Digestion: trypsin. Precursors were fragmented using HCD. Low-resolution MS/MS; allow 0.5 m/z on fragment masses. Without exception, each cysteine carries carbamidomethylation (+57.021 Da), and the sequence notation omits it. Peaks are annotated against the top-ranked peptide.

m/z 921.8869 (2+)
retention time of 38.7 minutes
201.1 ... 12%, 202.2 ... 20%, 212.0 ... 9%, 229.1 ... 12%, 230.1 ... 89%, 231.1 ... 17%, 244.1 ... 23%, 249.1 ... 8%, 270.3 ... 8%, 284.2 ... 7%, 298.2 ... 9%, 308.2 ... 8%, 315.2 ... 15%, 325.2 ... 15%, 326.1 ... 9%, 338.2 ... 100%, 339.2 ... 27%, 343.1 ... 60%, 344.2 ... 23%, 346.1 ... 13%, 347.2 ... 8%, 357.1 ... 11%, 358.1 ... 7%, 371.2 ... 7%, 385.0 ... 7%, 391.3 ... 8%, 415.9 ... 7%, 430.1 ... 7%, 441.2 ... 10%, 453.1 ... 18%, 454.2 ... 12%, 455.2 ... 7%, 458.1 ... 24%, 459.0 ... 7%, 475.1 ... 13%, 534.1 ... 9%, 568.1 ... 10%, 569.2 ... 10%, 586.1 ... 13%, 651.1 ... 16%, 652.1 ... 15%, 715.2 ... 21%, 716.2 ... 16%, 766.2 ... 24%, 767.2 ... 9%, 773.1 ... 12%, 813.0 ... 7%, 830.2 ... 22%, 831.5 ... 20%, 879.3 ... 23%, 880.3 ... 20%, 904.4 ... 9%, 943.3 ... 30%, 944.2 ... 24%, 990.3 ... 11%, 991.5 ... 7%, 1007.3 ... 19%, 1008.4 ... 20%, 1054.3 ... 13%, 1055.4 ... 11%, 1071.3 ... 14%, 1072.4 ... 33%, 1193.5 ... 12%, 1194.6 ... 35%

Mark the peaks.
338.2 [y2], 230.1 [b2], 343.1 [b3], 943.3 [y7], 458.1 [b4], 830.2 [y6], 715.2 [y5], 453.1 [y3], 315.2 [a3], 1071.3 [y8], 586.1 [b5], 441.2 [b4-NH3], 569.2 [b5-NH3], 568.1 [y4 or b5-H2O], 212.0 [b2-H2O], 430.1 [a4], 459.0 [b4+i]

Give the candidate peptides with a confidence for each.
NDIDQWQLDM(+15.99)DDYR
Probability: 99%

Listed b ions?
b2, b3, b4 and b5.

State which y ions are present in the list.
y2, y3, y5, y6, y7 and y8.

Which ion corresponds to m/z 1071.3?
That peak, m/z 1071.3, is y8: the last 8 residues (QLDMDDYR), charge 1+.